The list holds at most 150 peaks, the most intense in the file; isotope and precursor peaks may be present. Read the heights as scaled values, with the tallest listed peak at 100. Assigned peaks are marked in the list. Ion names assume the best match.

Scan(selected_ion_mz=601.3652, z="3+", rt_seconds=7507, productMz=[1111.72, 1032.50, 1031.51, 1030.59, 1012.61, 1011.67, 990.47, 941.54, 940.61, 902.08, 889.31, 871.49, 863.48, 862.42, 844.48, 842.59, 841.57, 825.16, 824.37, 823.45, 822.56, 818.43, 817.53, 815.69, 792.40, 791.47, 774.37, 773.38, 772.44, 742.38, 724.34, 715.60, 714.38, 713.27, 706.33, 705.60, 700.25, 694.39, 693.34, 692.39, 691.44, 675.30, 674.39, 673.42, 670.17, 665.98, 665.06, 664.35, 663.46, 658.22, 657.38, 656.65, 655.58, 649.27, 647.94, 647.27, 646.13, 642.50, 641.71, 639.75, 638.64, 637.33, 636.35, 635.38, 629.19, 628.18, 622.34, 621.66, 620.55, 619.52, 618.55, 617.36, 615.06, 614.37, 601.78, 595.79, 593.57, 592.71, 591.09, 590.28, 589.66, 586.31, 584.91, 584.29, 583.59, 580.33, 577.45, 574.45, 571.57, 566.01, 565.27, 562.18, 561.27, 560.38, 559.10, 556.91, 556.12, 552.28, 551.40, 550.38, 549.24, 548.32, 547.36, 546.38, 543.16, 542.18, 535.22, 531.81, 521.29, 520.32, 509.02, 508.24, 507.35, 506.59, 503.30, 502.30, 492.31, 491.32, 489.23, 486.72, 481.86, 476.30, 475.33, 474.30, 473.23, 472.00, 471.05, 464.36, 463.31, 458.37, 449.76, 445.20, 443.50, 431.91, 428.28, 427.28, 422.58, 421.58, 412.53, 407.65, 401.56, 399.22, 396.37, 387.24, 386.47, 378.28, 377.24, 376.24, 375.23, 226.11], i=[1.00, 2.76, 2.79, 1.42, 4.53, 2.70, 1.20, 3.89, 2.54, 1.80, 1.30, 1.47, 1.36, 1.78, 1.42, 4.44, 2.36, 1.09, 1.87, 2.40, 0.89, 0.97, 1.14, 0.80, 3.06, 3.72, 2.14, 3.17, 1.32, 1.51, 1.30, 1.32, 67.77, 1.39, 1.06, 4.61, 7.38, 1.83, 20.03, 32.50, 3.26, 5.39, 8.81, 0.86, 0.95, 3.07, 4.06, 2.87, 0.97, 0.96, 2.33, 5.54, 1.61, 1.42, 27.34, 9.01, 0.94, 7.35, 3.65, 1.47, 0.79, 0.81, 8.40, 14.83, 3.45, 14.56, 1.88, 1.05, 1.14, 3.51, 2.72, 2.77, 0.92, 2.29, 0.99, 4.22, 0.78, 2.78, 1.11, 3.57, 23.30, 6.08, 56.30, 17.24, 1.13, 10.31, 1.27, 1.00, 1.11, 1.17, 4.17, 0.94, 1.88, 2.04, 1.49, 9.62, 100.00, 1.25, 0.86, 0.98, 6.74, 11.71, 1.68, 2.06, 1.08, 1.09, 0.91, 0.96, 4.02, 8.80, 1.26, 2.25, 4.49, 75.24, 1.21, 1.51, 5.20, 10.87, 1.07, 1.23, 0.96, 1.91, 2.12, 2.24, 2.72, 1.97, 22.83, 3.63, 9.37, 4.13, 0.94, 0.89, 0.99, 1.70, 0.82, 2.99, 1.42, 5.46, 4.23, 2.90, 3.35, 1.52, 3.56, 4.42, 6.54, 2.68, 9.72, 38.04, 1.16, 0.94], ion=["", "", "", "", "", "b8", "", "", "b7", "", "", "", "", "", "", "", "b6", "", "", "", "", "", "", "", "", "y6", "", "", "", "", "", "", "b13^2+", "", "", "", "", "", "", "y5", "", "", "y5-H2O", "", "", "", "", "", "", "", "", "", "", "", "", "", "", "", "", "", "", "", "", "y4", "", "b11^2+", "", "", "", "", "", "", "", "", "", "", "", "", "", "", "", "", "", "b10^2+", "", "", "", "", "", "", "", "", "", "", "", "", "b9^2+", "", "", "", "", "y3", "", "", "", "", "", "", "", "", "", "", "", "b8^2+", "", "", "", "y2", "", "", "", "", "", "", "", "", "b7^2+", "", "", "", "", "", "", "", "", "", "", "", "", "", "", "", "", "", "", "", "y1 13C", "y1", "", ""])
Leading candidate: [TMT6plex]-VLQATVVAVGSGS[Formyl]K[TMT6plex]
P(correct): 0.80
Lower-ranked matches: [TMT6plex]-VLQATVVAVGS[Formyl]GSK[TMT6plex], 0.10
Positional isomers that this scan does not fully resolve.
From protein: 10 kDa heat shock protein, mitochondrial (HSPE1, P61604)

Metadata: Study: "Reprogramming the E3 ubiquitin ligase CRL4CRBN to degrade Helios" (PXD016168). The analysed material came from Homo sapiens. Sample conditions: run type: fraction series; strain: Jurkat; material: cells; health: T-cell acute lymphoblastic leukemia cell line; time: 4 hours; tmt channels: vehicle (DMSO) x3, ALV1 1 µM, ALV2 1 µM; fraction: 2. Proteolysis: trypsin. Mass spectrometer Orbitrap Fusion Lumos, fragmentation CID. MS2 resolution: low (0.5 m/z tolerance).